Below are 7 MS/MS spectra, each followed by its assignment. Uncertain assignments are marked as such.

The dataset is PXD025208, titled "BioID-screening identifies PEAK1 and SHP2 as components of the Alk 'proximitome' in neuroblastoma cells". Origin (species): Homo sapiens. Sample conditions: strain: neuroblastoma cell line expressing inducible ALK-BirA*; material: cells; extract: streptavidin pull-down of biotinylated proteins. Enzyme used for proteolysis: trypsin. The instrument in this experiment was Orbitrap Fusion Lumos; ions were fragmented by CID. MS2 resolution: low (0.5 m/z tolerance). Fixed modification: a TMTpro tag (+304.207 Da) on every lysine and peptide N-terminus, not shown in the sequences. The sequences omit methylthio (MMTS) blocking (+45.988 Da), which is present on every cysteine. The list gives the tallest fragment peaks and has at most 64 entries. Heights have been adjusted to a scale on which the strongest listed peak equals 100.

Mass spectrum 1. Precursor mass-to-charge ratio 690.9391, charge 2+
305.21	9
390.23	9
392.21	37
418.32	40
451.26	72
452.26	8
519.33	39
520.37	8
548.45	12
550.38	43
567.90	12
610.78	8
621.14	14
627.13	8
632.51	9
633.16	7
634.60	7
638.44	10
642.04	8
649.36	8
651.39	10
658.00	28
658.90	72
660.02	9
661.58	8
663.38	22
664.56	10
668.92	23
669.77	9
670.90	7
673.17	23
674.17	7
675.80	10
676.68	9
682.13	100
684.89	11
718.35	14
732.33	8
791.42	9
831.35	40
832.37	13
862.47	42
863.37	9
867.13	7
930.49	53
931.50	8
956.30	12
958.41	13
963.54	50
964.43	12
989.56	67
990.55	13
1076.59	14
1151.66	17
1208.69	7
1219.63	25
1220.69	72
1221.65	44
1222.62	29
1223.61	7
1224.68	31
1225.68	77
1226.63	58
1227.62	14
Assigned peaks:
  451.26 y1
  550.38 y2
  663.38 y3
  791.42 y4
  989.56 y6
  392.21 b1
  718.35 b4
  831.35 b5
  930.49 b6
  682.13 precursor-H2O++
  452.26 y1 M+1
  664.56 y3 M+1
  832.37 b5 M+1
  931.50 b6 M+1
  990.55 y6 M+1
Proposed peptide: SPTQIVK
Reliability: favoured

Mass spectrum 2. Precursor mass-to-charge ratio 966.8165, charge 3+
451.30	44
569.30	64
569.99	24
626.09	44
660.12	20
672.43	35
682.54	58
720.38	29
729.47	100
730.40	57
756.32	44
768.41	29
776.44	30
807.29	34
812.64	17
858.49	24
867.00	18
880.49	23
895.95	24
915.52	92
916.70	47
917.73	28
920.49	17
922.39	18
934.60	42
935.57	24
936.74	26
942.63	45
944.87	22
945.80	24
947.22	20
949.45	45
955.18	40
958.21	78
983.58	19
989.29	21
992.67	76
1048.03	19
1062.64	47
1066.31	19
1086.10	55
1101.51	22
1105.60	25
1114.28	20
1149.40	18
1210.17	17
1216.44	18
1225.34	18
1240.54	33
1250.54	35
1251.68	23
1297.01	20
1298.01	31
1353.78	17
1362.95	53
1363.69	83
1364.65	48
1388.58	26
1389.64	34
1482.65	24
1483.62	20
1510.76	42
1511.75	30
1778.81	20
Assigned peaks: no ion series assigned
Proposed peptide: not identified

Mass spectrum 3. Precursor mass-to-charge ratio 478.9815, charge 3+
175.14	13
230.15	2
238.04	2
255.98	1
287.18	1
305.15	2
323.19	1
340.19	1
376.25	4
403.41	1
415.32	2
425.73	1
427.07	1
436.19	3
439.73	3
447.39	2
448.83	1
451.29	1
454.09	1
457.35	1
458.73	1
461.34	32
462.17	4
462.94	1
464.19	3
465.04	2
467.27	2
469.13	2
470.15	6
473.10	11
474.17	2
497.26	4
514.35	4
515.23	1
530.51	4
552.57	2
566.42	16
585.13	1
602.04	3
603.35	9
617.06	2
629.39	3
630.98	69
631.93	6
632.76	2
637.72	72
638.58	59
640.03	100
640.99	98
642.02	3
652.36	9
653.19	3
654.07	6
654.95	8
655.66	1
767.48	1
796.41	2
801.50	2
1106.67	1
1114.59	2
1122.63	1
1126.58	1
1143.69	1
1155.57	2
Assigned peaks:
  175.14 y1
  514.35 y4
  530.51 y6++
  376.25 b1
  566.42 b5++
  630.98 b6++
  497.26 y4-NH3
  461.34 a2 or b3++
  473.10 precursor-H2O+++
  515.23 y4 M+1
Proposed peptide: ALKPIER
Reliability: probable

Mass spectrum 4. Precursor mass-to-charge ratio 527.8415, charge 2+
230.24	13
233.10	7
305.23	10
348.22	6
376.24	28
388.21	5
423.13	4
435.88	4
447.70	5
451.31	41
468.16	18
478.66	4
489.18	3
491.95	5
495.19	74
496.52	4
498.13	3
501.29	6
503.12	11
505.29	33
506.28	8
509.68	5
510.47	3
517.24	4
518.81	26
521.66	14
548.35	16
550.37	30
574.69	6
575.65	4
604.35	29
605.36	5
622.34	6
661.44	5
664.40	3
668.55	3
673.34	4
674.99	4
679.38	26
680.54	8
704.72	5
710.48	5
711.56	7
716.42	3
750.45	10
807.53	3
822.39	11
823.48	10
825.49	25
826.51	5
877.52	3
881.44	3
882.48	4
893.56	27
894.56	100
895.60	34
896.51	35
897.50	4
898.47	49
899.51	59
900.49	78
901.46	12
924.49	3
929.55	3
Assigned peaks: no ion series assigned
Proposed peptide: none found

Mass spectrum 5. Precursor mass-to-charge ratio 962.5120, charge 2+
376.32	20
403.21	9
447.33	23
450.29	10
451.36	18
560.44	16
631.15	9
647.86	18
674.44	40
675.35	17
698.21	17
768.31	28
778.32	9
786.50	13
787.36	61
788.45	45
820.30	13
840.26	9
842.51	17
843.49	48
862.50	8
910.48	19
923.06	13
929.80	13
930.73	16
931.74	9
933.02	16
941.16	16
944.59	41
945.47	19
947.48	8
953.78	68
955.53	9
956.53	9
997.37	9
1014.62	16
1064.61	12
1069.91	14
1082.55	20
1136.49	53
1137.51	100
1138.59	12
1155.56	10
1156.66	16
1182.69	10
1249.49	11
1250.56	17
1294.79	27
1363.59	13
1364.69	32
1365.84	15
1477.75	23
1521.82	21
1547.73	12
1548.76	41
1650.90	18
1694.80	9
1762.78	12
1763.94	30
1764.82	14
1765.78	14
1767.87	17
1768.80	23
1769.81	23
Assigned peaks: no ion series assigned
Proposed peptide: none found

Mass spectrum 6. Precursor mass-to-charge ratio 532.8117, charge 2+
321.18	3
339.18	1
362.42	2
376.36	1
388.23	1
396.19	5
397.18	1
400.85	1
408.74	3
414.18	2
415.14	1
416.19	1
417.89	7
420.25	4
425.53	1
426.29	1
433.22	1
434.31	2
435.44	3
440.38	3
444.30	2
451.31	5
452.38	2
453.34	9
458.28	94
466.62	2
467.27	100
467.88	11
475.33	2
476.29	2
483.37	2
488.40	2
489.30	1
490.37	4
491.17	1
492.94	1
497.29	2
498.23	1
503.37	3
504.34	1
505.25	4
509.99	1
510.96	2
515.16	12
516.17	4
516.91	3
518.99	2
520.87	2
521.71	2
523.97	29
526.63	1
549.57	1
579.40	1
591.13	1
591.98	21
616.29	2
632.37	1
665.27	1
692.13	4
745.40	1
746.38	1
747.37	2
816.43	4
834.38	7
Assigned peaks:
  420.25 b1
  834.38 b5
  816.43 b5-H2O
  523.97 precursor-H2O++
Proposed peptide: DVLDSVL
Reliability: favoured

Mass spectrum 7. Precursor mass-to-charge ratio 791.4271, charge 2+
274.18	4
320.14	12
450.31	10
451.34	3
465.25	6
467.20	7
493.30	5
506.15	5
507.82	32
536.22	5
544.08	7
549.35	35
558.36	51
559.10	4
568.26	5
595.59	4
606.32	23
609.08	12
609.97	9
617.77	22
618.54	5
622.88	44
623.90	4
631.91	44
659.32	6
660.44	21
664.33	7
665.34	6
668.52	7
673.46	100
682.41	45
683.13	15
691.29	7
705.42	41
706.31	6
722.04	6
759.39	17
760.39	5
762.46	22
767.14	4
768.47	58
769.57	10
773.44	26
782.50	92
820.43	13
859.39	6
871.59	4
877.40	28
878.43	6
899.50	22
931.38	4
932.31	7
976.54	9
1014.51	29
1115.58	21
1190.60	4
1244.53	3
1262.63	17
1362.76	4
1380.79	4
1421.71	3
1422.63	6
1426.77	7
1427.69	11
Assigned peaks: no ion series assigned
Proposed peptide: no reliable match